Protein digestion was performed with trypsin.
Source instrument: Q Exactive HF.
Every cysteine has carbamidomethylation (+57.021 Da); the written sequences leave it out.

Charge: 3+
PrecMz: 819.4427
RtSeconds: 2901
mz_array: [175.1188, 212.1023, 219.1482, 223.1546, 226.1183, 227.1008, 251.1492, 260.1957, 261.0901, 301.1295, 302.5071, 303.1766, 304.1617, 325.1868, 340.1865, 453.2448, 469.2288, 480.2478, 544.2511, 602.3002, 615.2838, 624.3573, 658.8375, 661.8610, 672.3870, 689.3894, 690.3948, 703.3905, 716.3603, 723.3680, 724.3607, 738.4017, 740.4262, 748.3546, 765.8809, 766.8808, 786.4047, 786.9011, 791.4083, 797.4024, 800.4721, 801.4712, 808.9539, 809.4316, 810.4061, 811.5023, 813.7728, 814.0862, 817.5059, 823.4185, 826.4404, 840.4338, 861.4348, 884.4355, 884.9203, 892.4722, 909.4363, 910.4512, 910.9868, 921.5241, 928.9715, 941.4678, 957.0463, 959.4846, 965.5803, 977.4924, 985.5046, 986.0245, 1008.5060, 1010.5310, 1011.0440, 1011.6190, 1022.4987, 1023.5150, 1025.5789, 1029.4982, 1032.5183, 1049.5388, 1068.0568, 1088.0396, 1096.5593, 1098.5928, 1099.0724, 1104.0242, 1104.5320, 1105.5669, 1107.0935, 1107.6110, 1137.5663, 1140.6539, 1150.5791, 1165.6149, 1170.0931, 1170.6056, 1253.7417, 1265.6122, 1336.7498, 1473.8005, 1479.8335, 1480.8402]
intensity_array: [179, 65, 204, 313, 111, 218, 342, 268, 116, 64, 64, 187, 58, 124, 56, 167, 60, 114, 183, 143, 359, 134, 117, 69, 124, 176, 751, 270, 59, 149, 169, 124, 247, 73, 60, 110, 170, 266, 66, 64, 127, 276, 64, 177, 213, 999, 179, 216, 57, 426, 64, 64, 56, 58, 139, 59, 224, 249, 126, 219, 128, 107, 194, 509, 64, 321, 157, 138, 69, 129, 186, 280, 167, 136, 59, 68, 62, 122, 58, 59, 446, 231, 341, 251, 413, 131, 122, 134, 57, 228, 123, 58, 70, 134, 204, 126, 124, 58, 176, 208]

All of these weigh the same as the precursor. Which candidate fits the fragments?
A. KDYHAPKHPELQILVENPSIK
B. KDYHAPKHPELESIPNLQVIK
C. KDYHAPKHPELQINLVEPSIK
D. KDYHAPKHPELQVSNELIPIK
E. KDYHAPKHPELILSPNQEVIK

B fits best. Per candidate, the matched b and y ions number 17 for A, 25 for B, 18 for C, 17 for D and 18 for E.

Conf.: 90%
Ion assignments: 212.10 int(PN); 226.12 b_2-H2O; 227.10 b_2-NH3; 260.20 y_2; 301.13 int(YH); 325.19 int(IPN); 340.19 int(PEL); 453.24 int(PNLQ); 469.23 int(PELE); 480.25 b_8-H2O^2; 544.25 b_4; 602.30 b_10^2; 615.28 b_5; 658.84 b_11^2; 723.37 b_12^2; 738.40 y_19^3; 740.43 y_13^2; 766.88 b_13^2; 808.95 y_14^2; 811.50 y_7; 813.77 parent-NH3^3; 823.42 b_14^2; 840.43 b_7; 921.52 y_16^2; 928.97 b_16^2; 957.05 y_17^2; 959.48 b_8-H2O; 977.49 b_8; 985.50 b_17^2; 1011.62 y_9; 1025.58 y_18^2; 1049.54 b_18^2; 1098.59 y_19-NH3^2; 1099.07 b_19^2; 1107.09 y_19^2; 1140.65 y_10; 1253.74 y_11; 1479.83 y_13; 1480.84 y_13+i